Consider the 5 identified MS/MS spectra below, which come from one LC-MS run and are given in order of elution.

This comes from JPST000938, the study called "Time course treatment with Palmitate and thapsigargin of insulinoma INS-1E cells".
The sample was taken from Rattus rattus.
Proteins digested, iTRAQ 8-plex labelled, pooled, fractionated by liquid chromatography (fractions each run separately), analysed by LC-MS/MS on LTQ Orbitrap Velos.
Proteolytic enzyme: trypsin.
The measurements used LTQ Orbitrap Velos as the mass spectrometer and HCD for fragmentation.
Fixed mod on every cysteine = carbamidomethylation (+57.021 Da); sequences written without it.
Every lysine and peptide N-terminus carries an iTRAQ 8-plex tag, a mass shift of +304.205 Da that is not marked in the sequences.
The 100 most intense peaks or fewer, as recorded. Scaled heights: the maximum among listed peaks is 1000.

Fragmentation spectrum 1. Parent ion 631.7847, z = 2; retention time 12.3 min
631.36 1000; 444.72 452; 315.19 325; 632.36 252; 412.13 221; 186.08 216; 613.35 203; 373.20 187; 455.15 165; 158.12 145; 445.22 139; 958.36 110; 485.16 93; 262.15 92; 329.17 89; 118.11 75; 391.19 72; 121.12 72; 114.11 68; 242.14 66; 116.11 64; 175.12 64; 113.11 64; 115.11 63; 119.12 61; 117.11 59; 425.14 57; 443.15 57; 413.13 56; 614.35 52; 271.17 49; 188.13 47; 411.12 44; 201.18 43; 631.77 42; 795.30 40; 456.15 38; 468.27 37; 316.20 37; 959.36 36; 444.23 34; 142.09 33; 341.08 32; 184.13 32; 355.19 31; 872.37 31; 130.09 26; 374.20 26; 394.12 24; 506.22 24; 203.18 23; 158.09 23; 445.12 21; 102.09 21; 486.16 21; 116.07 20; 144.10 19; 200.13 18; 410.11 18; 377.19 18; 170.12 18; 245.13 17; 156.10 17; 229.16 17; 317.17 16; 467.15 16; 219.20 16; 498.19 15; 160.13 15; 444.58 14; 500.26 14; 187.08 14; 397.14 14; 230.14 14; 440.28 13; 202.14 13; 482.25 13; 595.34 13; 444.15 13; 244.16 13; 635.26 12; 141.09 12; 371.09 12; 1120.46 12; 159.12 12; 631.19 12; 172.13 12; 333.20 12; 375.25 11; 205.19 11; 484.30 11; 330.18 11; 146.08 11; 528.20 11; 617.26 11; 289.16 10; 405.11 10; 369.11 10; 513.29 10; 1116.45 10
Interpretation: YCEDESR
Confidence in the match: 90%
Modified residues: only the fixed ones
Precursor mass error: -0.3 ppm
Share of listed intensity explained: 16%
From protein: Symplekin scaffold protein (Sympk, A0A0G2K1E5)
Fragment annotation:
tag reporter	113.11
tag reporter	114.11
tag reporter	115.11
tag reporter	116.11
tag reporter	117.11
tag reporter	118.11
tag reporter	119.12
tag reporter	121.12
y1-NH3	158.09
y1	175.12
y2-NH3	245.13
y2	262.15
y3	391.19
a1	440.28
b1	468.27
y4	506.22
y5-H2O	617.26
y5	635.26
y6	795.30
b4	872.37

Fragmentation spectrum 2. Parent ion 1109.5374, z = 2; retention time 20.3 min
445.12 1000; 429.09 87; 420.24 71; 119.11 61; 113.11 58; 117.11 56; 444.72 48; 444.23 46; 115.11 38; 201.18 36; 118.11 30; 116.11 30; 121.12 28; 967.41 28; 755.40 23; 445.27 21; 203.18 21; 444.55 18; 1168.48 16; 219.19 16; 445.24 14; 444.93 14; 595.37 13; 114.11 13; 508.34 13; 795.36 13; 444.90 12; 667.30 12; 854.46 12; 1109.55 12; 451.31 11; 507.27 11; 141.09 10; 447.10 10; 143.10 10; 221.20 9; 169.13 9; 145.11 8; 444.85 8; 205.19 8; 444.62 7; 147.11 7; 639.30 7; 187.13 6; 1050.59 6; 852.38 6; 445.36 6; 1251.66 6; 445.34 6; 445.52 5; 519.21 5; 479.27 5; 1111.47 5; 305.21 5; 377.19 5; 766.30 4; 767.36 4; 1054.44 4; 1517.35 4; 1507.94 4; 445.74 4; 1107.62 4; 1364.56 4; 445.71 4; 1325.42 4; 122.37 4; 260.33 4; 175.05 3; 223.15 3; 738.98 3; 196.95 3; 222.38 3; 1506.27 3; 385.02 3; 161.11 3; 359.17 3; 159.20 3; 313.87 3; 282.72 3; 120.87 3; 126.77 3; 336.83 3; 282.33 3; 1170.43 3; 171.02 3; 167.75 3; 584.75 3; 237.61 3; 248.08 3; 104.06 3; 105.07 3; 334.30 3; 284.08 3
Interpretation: DSCQGDSGGPVVCSGK
Confidence in the match: 90%
Modified residues: only the fixed ones
Precursor mass error: -0.6 ppm
Share of listed intensity explained: 27%
From protein: Serine protease 1 (PRSS1, P00760)
Fragment annotation:
tag reporter	113.11
tag reporter	114.11
tag reporter	115.11
tag reporter	116.11
tag reporter	117.11
tag reporter	118.11
tag reporter	119.11
tag reporter	121.12
tag ion	305.21
b1	420.24
y1	451.31
a2	479.27
b2	507.27
y2	508.34
y3	595.37
a3	639.30
b3	667.30
y4	755.40
a4	767.36
b4	795.36
b5	852.38
y5	854.46
b6	967.41
y7	1050.59
b7	1054.44
b9	1168.48
y10	1251.66

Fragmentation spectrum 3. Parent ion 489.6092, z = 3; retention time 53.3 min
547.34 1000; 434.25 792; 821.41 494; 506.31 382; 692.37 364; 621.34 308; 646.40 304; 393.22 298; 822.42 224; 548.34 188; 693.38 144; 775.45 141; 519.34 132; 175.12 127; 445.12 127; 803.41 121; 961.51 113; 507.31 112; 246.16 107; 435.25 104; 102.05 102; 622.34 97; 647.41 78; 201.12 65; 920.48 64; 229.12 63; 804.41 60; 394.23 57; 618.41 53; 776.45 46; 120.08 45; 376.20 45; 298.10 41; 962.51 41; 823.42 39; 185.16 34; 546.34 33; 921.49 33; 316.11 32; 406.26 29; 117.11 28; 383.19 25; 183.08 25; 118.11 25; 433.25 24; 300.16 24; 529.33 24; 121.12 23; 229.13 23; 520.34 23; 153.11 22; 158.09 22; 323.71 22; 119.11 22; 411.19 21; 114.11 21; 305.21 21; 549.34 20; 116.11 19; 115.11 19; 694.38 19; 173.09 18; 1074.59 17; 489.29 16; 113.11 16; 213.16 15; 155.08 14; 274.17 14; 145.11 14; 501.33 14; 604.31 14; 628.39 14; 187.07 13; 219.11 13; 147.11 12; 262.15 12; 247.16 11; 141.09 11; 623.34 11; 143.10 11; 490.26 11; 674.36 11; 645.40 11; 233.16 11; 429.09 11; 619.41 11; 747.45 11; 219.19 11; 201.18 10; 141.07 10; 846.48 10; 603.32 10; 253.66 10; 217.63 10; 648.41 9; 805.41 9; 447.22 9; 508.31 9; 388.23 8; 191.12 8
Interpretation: ELVEADLFAR
Confidence in the match: 99%
Modified residues: only the fixed ones
Precursor mass error: -1.8 ppm
Share of listed intensity explained: 92%
Fragment annotation:
imm E	102.05
tag reporter	113.11
tag reporter	114.11
tag reporter	115.11
tag reporter	116.11
tag reporter	117.11
tag reporter	118.11
tag reporter	119.11
tag reporter	121.12
y1-NH3	158.09
y1	175.12
internal-LV-CO	185.16
internal-AD	187.07
internal-FA-CO	191.12
internal-VE-CO	201.12
internal-LV	213.16
internal-FA	219.11
internal-VE	229.12
y2	246.16
y2 isotope	247.16
y4++	253.66
internal-EAD-H2O	298.10
internal-VEA	300.16
tag ion	305.21
internal-EAD	316.11
y3-NH3	376.20
y3	393.22
y3 isotope	394.23
a1	406.26
b1	434.25
b1 isotope	435.25
internal-ADLF	447.22
y4	506.31
y4 isotope	507.31
y4 2nd isotope	508.31
a2	519.34
a2 isotope	520.34
b2-H2O	529.33
b2	547.34
b2 isotope	548.34
b2 2nd isotope	549.34
y5-H2O	603.32
y5-NH3	604.31
a3	618.41
a3 isotope	619.41
y5	621.34
y5 isotope	622.34
y5 2nd isotope	623.34
b3-H2O	628.39
b3	646.40
b3 isotope	647.41
b3 2nd isotope	648.41
y6-H2O	674.36
y6	692.37
y6 isotope	693.38
y6 2nd isotope	694.38
a4	747.45
b4	775.45
b4 isotope	776.45
y7-H2O	803.41
y7-H2O isotope	804.41
y7-H2O 2nd isotope	805.41
y7	821.41
y7 isotope	822.42
y7 2nd isotope	823.42
b5	846.48
y8	920.48
y8 isotope	921.49
b6	961.51
b6 isotope	962.51
b7	1074.59

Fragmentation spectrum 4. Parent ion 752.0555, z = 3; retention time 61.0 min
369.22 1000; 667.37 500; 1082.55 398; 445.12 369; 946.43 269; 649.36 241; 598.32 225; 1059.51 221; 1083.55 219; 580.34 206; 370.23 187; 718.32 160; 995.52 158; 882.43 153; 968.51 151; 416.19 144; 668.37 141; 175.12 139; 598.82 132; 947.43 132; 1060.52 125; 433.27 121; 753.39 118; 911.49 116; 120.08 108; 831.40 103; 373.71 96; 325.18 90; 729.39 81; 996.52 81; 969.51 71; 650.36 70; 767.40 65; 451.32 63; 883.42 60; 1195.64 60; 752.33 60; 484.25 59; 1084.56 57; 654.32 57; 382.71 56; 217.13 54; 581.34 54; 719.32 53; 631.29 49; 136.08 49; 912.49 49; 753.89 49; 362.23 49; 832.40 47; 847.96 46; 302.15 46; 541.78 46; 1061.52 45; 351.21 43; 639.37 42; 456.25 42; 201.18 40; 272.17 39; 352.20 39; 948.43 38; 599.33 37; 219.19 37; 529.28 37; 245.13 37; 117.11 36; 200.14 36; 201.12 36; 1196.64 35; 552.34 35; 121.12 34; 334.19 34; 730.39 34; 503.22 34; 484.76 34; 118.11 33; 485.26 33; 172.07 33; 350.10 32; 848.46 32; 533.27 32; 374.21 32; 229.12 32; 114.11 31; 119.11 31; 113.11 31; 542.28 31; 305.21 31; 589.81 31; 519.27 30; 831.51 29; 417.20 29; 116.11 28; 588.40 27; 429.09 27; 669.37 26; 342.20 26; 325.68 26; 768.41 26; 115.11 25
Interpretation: GAFSPFGNIIDLSM[Oxidation]DPPR
Confidence in the match: 99%
Modified residues: oxidation on M14
Precursor mass error: +1.8 ppm
Share of listed intensity explained: 76%
Fragment annotation:
tag reporter	113.11
tag reporter	114.11
tag reporter	115.11
tag reporter	116.11
tag reporter	117.11
tag reporter	118.11
tag reporter	119.11
tag reporter	121.12
internal-GN	172.07
y1	175.12
internal-LS	201.12
internal-PF-CO	217.13
internal-ID	229.12
internal-PF	245.13
y2	272.17
internal-PFG	302.15
tag ion	305.21
internal-IID	342.20
internal-SM[Oxidation]D	350.10
y3-H2O	351.21
y3-NH3	352.20
b1	362.23
y3	369.22
y3 isotope	370.23
internal-PFGN	416.19
internal-PFGN isotope	417.20
b2	433.27
internal-NIID	456.25
y4	484.25
y4 isotope	485.26
internal-PFGNI	529.28
a3	552.34
b3	580.34
b3 isotope	581.34
y5	631.29
a4	639.37
b4-H2O	649.36
b4-H2O isotope	650.36
y6-CH4SO	654.32
b4	667.37
b4 isotope	668.37
b4 2nd isotope	669.37
y6	718.32
y6 isotope	719.32
y7-CH4SO	767.40
y7-CH4SO isotope	768.41
y7	831.40
y7 isotope	832.40
y8-CH4SO	882.43
y8-CH4SO isotope	883.42
b6	911.49
b6 isotope	912.49
y8	946.43
y8 isotope	947.43
y8 2nd isotope	948.43
b7	968.51
b7 isotope	969.51
y9-CH4SO	995.52
y9-CH4SO isotope	996.52
y9	1059.51
y9 isotope	1060.52
y9 2nd isotope	1061.52
b8	1082.55
b8 isotope	1083.55
b8 2nd isotope	1084.56
b9	1195.64
b9 isotope	1196.64

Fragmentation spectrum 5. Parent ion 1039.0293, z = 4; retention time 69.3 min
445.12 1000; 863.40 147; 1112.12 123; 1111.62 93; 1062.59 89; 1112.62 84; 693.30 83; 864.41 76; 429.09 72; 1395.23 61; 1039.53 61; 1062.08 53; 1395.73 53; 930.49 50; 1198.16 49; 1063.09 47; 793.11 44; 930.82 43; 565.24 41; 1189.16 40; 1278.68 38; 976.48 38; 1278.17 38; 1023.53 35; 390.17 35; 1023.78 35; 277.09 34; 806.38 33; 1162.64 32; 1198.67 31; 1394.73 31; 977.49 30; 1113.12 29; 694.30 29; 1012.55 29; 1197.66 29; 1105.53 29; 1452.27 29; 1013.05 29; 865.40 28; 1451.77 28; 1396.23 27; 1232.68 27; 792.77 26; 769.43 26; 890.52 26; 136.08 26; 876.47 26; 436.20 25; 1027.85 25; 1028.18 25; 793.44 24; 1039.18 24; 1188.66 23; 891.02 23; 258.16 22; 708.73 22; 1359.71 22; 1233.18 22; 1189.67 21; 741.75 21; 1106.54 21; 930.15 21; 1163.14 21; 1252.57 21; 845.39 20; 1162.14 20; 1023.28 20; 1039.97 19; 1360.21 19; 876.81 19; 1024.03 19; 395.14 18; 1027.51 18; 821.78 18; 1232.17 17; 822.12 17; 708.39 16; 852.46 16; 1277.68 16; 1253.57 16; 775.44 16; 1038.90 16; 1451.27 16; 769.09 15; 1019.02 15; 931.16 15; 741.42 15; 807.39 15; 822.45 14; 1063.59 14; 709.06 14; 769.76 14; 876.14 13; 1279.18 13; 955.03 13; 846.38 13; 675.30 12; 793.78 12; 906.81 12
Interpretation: LALEETGTEVKEDVVTACYALM[Oxidation]ELGIQECTR
Confidence in the match: 99%
Modified residues: oxidation on M22
Precursor mass error: -0.2 ppm
Share of listed intensity explained: 50%
From protein: Neurochondrin (Ncdn, O35095)
Fragment annotation:
imm Y	136.08
y2-H2O	258.16
internal-LM[Oxidation]E	390.17
internal-ACY	395.14
y3	436.20
y4	565.24
y5	693.30
y5 isotope	694.30
y6	806.38
y6 isotope	807.39
y7-H2O	845.39
y7-NH3	846.38
y7	863.40
y7 isotope	864.41
y7 2nd isotope	865.40
b11++	890.52
b11++ isotope	891.02
b12++	955.03
y8	976.48
y8 isotope	977.49
b13++	1012.55
b13++ isotope	1013.05
b14++	1062.08
b14++ isotope	1062.59
b14++ 2nd isotope	1063.09
b14++ 3rd isotope	1063.59
y9	1105.53
y9 isotope	1106.54
b15++	1111.62
b15++ isotope	1112.12
b15++ 2nd isotope	1112.62
b15++ 3rd isotope	1113.12
b16++	1162.14
b16++ isotope	1162.64
b16++ 2nd isotope	1163.14
b17-H2O++	1188.66
b17-NH3++	1189.16
b17-NH3++ isotope	1189.67
b17++	1197.66
b17++ isotope	1198.16
b17++ 2nd isotope	1198.67
y10	1252.57
y10 isotope	1253.57
b18++	1277.68
b18++ isotope	1278.17
b18++ 2nd isotope	1278.68
b18++ 3rd isotope	1279.18
b20++	1394.73
b20++ isotope	1395.23
b20++ 2nd isotope	1395.73
b20++ 3rd isotope	1396.23
b21++	1451.27
b21++ isotope	1451.77
b21++ 2nd isotope	1452.27